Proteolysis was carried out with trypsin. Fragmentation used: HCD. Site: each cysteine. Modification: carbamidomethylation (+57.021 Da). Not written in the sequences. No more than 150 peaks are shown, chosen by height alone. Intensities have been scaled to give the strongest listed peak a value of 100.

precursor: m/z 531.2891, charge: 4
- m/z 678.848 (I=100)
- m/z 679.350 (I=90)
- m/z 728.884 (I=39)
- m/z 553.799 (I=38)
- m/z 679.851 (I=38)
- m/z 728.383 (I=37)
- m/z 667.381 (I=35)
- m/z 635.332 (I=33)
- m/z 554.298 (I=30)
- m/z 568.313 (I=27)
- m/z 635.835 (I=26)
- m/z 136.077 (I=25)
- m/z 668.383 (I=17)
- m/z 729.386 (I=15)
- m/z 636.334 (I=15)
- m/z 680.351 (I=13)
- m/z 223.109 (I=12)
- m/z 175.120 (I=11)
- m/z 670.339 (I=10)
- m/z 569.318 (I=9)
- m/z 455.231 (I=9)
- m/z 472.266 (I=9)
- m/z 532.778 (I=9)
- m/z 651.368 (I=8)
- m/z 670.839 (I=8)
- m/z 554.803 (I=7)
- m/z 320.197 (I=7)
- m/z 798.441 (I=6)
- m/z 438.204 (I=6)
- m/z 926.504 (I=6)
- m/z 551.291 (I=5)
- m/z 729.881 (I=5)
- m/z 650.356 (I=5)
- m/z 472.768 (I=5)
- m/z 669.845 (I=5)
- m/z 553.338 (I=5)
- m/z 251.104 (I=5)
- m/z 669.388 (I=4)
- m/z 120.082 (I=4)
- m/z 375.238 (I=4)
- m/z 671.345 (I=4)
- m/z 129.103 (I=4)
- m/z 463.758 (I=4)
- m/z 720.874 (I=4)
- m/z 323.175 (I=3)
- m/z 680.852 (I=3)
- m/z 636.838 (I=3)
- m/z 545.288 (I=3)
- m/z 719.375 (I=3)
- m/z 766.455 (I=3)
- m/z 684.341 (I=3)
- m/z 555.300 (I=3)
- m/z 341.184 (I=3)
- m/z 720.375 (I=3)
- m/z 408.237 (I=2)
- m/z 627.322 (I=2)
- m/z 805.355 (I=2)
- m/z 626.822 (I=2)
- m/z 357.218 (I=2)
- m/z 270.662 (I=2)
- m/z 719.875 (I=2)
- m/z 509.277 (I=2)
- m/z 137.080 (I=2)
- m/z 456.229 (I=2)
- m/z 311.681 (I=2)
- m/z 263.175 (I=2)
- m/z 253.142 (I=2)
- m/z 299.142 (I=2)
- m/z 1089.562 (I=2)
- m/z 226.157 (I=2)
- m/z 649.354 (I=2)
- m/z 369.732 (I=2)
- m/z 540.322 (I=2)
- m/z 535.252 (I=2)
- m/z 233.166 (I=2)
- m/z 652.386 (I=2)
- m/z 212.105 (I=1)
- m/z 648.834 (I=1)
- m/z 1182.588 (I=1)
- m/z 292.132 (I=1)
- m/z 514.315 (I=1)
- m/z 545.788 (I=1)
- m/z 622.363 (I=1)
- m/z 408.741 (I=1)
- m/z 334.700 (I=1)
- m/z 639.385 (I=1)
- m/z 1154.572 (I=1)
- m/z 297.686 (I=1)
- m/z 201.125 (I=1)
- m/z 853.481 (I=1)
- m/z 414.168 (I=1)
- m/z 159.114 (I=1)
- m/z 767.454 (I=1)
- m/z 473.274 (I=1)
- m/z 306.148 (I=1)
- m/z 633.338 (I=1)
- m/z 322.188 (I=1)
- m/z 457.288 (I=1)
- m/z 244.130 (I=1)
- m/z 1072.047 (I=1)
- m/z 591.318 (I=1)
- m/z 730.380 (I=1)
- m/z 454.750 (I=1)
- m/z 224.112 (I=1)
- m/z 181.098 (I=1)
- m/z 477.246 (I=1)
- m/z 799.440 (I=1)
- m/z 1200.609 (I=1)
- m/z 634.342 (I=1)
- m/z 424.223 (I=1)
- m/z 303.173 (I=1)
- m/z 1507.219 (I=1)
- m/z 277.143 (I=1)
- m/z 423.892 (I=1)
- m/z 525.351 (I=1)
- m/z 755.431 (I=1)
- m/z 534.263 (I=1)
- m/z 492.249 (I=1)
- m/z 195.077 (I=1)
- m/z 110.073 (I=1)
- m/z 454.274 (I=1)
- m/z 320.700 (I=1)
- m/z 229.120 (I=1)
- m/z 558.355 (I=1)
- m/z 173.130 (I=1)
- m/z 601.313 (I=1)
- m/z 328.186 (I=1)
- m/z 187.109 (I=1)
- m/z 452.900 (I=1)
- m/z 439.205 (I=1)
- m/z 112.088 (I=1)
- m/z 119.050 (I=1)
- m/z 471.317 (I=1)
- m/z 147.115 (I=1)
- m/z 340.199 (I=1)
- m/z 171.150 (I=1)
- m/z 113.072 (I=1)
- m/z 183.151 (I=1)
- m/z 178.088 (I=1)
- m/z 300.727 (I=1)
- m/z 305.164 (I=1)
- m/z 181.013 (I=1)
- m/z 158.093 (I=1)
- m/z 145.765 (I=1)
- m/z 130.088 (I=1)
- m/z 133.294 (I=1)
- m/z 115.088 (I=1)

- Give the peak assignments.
  imm H (110.07), imm R-NH3 (112.09), imm F (120.08), imm Y (136.08), imm Y+i (137.08), y1-NH3 (158.09), int. VS-CO (159.11), int. SL-CO (173.13), y1 (175.12), int. VS (187.11), b2-NH3 (195.08), int. SL (201.13), b2 (212.11), int. SY-CO (223.11), int. SY-CO+i (224.11), int. PK (226.16), int. DL (229.12), int. KD (244.13), int. SY (251.10), int. YQ (292.13), b3-H2O (322.19), b3-NH3 (323.18), int. DLV (328.19), y5^2 (334.70), b3 (340.20), int. PKD (341.18), int. KDL (357.22), y3 (375.24), y6^2 (408.24), y6^2+i (408.74), int. SYY (414.17), y9^3 (423.89), y9^3+i (424.22), b4-NH3 (438.20), b4-NH3+i (439.21), y10^3 (452.90), b4 (455.23), y7-NH3^2 (463.76), y7^2 (472.27), y7^2+i (472.77), y7^2+2i (473.27), y4-NH3 (514.32), y8-NH3^2 (545.29), y8-NH3^2+i (545.79), b5-NH3 (551.29), int. PKDLV (553.34), y8^2 (553.80), y8^2+i (554.30), y8^2+2i (554.80), y8^2+3i (555.30), b5 (568.31), b5+i (569.32), y9-NH3^2 (626.82), y9-NH3^2+i (627.32), y9^2 (635.33), y9^2+i (635.84), y9^2+2i (636.33), y9^2+3i (636.84), a6 (639.39), b6-NH3 (650.36), y5-NH3 (651.37), b6 (667.38), b6+i (668.38), b6+2i (669.39), y10-H2O^2 (669.85), y10-NH3^2 (670.34), y10-NH3^2+i (670.84), y10-NH3^2+2i (671.35), y10^2 (678.85), y10^2+i (679.35), y10^2+2i (679.85), y10^2+3i (680.35), y11-H2O^2 (719.38), y11-H2O^2+i (719.88), y11-H2O^2+2i (720.38), y11-H2O^2+3i (720.87), y11^2 (728.38), y11^2+i (728.88), y11^2+2i (729.39), y11^2+3i (729.88), b7 (766.46), b7+i (767.45), y6-NH3 (798.44), y6-NH3+i (799.44), b8 (853.48), y7-NH3 (926.50), y8-NH3 (1089.56)

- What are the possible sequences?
  NPKDLVVSYYQFHRSLR
Estimated confidence: almost certain, 99%
Could also be: none found

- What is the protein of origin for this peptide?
  Sulfotransferase 4A1 (SULT4A1, Q9BR01), residues 134 to 150.

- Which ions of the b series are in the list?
  b2, b3, b4, b5, b6, b7 and b8.

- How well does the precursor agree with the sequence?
  The deviation from the calculated m/z of 531.2853 is +7.2 ppm.